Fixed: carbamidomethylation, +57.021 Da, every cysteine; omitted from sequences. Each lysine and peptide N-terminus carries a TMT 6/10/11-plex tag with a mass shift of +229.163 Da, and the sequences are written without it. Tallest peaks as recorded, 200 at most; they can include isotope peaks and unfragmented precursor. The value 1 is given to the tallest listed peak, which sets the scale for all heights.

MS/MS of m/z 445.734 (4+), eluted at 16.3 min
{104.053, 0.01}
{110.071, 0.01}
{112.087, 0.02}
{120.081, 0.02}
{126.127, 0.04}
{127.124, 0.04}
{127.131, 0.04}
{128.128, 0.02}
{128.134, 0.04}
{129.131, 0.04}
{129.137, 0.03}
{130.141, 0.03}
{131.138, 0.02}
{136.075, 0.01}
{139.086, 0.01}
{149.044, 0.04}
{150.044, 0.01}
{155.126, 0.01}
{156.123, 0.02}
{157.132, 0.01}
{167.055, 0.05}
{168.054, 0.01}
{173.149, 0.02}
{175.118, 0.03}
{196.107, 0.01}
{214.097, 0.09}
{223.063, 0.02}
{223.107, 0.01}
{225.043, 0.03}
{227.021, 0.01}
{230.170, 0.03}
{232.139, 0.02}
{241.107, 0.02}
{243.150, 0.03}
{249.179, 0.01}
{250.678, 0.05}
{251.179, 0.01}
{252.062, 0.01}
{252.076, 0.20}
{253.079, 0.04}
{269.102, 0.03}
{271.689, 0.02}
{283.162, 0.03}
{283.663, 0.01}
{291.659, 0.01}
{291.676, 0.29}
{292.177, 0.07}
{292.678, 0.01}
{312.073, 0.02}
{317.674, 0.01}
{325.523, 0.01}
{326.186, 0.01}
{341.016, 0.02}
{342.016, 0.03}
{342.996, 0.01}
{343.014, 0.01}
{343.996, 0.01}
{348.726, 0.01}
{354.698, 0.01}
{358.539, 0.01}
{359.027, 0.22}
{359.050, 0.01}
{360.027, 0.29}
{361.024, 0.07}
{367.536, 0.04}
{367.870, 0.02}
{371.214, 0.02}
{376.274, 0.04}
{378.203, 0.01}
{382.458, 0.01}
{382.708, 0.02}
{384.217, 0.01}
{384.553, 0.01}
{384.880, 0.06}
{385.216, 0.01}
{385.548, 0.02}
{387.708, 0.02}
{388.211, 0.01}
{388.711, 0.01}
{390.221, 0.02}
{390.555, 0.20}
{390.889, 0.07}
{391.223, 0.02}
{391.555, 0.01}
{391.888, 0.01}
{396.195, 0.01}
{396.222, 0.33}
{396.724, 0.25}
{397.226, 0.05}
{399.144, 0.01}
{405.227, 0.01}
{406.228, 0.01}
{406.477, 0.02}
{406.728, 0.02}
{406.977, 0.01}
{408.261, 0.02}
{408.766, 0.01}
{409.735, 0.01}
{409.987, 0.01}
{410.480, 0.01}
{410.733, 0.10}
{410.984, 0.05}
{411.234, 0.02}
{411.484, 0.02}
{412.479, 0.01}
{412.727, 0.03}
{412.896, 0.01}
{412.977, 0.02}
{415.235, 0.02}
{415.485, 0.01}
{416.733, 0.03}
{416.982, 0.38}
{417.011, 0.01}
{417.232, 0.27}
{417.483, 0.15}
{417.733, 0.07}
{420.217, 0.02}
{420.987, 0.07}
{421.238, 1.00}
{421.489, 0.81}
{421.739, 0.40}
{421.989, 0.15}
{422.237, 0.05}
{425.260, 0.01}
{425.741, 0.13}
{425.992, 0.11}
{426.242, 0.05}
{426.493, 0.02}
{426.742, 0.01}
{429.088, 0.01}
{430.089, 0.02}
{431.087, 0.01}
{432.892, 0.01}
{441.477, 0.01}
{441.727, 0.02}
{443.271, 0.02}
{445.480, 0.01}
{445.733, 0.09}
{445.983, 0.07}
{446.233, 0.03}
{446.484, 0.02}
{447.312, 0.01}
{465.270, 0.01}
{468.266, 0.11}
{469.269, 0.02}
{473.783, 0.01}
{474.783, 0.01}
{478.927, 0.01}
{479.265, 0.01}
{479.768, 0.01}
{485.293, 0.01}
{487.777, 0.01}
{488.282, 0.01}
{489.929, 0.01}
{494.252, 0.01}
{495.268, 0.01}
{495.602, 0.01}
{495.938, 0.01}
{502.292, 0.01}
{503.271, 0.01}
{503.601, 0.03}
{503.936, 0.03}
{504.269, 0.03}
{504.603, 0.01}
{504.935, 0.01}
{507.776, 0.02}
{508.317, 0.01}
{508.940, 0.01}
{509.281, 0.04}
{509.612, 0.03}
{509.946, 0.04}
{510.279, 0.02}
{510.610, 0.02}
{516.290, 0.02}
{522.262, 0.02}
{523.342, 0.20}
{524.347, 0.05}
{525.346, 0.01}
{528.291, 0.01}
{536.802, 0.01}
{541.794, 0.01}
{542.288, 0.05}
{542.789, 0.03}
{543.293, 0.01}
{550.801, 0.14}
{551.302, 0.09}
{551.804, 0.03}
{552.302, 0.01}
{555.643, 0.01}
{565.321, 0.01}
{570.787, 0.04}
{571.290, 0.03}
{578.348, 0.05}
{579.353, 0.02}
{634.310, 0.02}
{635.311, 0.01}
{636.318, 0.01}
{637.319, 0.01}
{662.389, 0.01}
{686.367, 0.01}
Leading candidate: RRPGFMGS[Phospho]PPRGR, 99%
Mods: phosphorylation on S8
Theoretical neutral mass: 1778.9079 Da
Share of listed intensity explained: 43%
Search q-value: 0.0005
Source protein: Zinc finger CCCH domain-containing protein 18 (zc3h18, Q1LUE5)
Residues: 659-671
Taxon: Danio rerio
Measured neutral mass: 1778.907 Da
Peak annotations: 104.053 Imm-M, 112.087 Imm-R-NH3, 120.081 Imm-F, 126.127 reporter ion, 127.124 reporter ion, 127.131 reporter ion, 128.128 reporter ion, 128.134 reporter ion, 129.131 reporter ion, 129.137 reporter ion, 130.141 reporter ion, 131.138 reporter ion, 175.118 y1, 230.170 tag ion, 232.139 y2, 243.150 y4^2, 271.689 b2^2, 283.162 y5-NH3^2, 283.663 y5-NH3^2+i, 291.676 y5^2, 292.177 y5^2+i, 292.678 y5^2+2i, 325.523 b6^3, 326.186 y6-H3PO4^2, 348.726 b4^2, 354.698 y7-H3PO4^2, 371.214 y3-NH3, 420.217 y8-H3PO4^2, 421.238 p-H3PO4^4, 421.489 p-H3PO4^4+i, 421.739 p-H3PO4^4+2i, 421.989 p-H3PO4^4+3i, 441.477 p-NH3^4, 445.733 p^4, 445.983 p^4+i, 446.233 p^4+2i, 446.484 p^4+3i, 468.266 y4-NH3, 469.269 y4-NH3+i, 479.265 b6-NH3^2, 479.768 b6-NH3^2+i, 485.293 y4, 487.777 b6^2, 488.282 b6^2+i, 507.776 b7-NH3^2, 516.290 b7^2, 522.262 y10-H3PO4^2, 550.801 b8-H3PO4^2, 551.302 b8-H3PO4^2+i, 551.804 b8-H3PO4^2+2i, 552.302 b8-H3PO4^2+3i, 565.321 y5-NH3, 570.787 y11-H3PO4^2, 571.290 y11-H3PO4^2+i

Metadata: The analysed material came from Danio rerio. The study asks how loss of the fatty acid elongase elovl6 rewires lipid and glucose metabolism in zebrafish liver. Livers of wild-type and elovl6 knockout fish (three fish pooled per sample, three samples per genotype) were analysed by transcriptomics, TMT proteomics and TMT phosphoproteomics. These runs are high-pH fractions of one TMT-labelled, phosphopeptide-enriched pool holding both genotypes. Conditions of this sample: material: liver; extract: IMAC phosphopeptide enrichment; tmt mix: wild type and elovl6 knockout livers. The protease used was trypsin. The fragmentation method was HCD, and the measurements were made on Q Exactive Plus.